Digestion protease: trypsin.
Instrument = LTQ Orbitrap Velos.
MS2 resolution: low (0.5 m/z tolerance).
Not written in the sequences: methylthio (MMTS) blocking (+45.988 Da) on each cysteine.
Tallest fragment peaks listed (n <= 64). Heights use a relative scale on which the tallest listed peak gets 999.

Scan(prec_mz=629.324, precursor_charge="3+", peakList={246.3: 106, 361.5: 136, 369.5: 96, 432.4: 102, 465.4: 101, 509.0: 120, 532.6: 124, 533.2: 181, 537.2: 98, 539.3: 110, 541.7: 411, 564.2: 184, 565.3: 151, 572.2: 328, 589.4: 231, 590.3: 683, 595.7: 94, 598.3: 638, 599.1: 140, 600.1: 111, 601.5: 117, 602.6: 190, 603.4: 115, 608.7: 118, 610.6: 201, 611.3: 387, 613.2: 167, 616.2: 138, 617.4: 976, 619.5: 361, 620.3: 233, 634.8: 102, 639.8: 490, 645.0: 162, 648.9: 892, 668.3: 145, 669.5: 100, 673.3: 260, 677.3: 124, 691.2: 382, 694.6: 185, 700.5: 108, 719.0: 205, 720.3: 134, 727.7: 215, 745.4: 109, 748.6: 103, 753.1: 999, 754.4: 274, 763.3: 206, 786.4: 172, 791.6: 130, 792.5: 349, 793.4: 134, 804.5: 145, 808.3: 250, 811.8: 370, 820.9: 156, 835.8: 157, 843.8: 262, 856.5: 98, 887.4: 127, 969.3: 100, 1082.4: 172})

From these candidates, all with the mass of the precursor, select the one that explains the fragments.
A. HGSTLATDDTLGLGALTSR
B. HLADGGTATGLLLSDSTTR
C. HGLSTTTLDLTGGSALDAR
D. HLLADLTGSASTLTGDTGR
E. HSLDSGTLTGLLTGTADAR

The answer is E, HSLDSGTLTGLLTGTADAR. Number of matched b and y ions: 3 for A, 4 for B, 8 for C, 7 for D and 19 for E.

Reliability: 99%
Matched peaks: y2 at 246.3; y4 at 432.4; y5 at 533.2; y6 at 590.3; y7 at 691.2; y8 at 804.5; b10 at 969.3; b11 at 1082.4; b11^2 at 541.7; b12^2 at 598.3; b13^2 at 648.9; b14^2 at 677.3; b16^2 at 763.3; b17^2 at 820.9; b18^2 at 856.5; y7-H2O at 673.3; y8-H2O at 786.4; b13-H2O^2 at 639.8; b15-H2O^2 at 719.0